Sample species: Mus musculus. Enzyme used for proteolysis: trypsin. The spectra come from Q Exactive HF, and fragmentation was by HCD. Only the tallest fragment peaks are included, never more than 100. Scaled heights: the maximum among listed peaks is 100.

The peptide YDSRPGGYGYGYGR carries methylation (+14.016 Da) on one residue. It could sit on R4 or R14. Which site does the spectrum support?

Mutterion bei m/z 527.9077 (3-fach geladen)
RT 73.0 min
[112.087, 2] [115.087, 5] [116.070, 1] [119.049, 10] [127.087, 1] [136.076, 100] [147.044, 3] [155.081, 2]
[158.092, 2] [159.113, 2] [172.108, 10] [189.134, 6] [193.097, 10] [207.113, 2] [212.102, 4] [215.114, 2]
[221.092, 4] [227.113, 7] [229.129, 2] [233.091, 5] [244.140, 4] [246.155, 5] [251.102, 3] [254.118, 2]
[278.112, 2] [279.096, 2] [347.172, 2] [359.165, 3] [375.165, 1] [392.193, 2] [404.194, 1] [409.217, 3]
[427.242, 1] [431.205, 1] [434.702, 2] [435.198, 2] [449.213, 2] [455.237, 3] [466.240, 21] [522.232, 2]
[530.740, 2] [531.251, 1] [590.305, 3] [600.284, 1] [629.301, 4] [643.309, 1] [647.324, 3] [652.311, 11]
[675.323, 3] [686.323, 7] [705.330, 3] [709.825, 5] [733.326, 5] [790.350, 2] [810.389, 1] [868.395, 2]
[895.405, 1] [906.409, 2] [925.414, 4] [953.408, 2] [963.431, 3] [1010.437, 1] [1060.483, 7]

The answer is R14, corresponding to YDSRPGGYGYGYGR[Methyl]. Evidence: y4 at 466.240, y6 at 686.323 and y10 at 1060.483. Fits R14. Does not fit R4.

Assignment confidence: 0.90
Peaks accounted for:
  189.134 y1
  246.155 y2
  409.217 y3
  466.240 y4
  629.301 y5
  686.323 y6
  906.409 y8
  963.431 y9
  1060.483 y10
  530.740 y10 2+
  652.311 y12 2+
  709.825 y13 2+
  279.096 b2
  522.232 b4
  733.326 b7
  953.408 b9
  172.108 y1-NH3
  229.129 y2-NH3
  392.193 y3-NH3
  449.213 y4-NH3
  600.284 y11-NH3 2+
  643.309 y12-H2O 2+
  251.102 a2
  705.330 a7
  925.414 a9
  127.087 int(PG-CO)
  155.081 int(PG)
  193.097 int(GY-CO)
  212.102 int(PGG)
  221.092 int(GY)
  244.140 int(SR)
  278.112 int(GGY)
  359.165 int(DSR)
  375.165 int(PGGY)
  112.087 Imm-R-NH3
  136.076 Imm-Y